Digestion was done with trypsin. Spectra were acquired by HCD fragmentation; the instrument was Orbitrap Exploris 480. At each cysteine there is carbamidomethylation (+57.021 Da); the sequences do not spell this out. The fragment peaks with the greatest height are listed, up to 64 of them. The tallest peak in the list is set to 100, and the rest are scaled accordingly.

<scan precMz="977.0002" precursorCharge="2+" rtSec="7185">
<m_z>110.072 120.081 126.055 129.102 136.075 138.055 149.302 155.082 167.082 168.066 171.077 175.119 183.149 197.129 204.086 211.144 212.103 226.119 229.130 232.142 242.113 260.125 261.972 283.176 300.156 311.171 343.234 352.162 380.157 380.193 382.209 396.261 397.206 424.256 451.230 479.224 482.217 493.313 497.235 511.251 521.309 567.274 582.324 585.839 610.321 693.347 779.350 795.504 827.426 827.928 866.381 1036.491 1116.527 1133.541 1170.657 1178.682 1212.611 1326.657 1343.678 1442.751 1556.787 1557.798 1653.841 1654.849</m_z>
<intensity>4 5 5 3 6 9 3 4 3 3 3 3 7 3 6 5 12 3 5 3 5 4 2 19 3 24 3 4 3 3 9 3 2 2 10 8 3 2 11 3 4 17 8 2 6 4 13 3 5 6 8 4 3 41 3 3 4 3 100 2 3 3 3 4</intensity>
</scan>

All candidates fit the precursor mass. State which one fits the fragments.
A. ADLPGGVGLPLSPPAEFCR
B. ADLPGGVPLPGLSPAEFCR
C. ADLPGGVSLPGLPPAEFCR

B

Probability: 0.99
Peak identities: 120.081 (F immonium), 155.082 (int(PG)), 175.119 (y1), 183.149 (int(LP-CO)), 197.129 (int(VP)), 211.144 (int(LP)), 212.103 (int(PGG)), 300.156 (b3), 311.171 (int(PGGV)), 397.206 (b4), 482.217 (y3), 511.251 (b6), 521.309 (int(PGGVPL)), 567.274 (y10++), 582.324 (a7), 610.321 (b7), 779.350 (y6), 827.426 (y16++), 827.928 (y16++ isotope), 866.381 (y7), 1036.491 (y9), 1133.541 (y10), 1326.657 (y12-NH3), 1343.678 (y12), 1442.751 (y13), 1556.787 (y15), 1557.798 (y15 isotope), 1653.841 (y16), 1654.849 (y16 isotope)